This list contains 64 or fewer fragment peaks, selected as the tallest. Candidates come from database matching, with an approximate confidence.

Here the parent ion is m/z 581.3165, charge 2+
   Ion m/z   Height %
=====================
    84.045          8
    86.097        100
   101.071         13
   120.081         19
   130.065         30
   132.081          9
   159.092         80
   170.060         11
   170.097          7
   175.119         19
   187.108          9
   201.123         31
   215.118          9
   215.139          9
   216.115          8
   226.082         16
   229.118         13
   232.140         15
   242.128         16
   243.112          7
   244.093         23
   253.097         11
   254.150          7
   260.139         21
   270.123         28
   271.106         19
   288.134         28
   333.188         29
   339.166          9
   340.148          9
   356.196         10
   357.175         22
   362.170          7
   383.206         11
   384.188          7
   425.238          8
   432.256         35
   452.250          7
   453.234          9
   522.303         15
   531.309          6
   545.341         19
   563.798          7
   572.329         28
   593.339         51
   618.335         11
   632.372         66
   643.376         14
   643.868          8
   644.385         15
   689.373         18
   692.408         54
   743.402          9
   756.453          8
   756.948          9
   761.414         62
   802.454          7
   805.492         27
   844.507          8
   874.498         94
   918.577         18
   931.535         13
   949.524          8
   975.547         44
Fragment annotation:
y(1)	175.12
y(2)	232.14
y(3)	333.19
y(4)	432.26
y(5)	545.34
y(6)	632.37
y(7)	761.41
y(8)	874.50
y(9)	975.55
b(2)	288.13
y(7)-H2O	743.40
b(2)-H2O	270.12
b(3)-H2O	383.21
a(2)	260.14
SL internal	201.12
TL internal	215.14
immonium E-H2O	84.05
immonium L/I	86.10
immonium W	159.09
Peptide candidates:
* WTLESLVTGR, very strong, 99%
PTMs: none
Calculated monoisotopic mass: 1160.6190 Da
Precursor mass error: -0.5 ppm
Protein: Aldehyde dehydrogenase family 16 member A1 (ALDH16A1, Q8IZ83)
Position in protein: 120-129
Taxon: Homo sapiens
Stretches of unproven order: none

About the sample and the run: Biological source: Homo sapiens. Sample details: run type: fraction series; strain: Hep3B; material: cells; health: hepatocellular carcinoma; method: Q Exactive, data-dependent LC-MS/MS; fraction: fraction 16. Precursors were fragmented using HCD.